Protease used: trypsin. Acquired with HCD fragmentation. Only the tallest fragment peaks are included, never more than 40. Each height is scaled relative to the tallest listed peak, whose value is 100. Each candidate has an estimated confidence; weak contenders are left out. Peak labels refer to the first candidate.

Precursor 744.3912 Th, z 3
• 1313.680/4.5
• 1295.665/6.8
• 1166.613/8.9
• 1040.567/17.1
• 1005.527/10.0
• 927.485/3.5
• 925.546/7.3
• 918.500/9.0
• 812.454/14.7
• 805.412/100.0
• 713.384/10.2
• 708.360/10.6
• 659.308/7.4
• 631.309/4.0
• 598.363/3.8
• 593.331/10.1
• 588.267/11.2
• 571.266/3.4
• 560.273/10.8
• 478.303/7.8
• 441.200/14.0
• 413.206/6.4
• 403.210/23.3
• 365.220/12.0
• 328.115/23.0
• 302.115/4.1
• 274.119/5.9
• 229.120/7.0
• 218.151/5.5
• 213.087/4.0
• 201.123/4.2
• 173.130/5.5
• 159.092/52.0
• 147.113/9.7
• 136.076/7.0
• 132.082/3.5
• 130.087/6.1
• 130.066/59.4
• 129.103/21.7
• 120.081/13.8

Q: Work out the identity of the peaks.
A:
147.113 → y1
218.151 → y2
365.220 → y3
478.303 → y4
593.331 → y5
708.360 → y6
805.412 → y7
403.210 → y7^2
918.500 → y8
1005.527 → y9
598.363 → b5
713.384 → b6
812.454 → b7
925.546 → b8
1040.567 → b9
1313.680 → b11
129.103 → y1-18
130.087 → y1-17
201.123 → y2-17
1295.665 → b11-18
213.087 → int. PD
229.120 → int. LD
274.119 → int. WS
302.115 → int. DW
328.115 → int. PDD
413.206 → int. SIPD
441.200 → int. IPDD
588.267 → int. PDDLF
659.308 → int. PDDLFA
120.081 → F immonium
159.092 → W immonium

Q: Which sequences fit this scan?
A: IKENLDVLDWSIPDDLFAK (secure, 99%)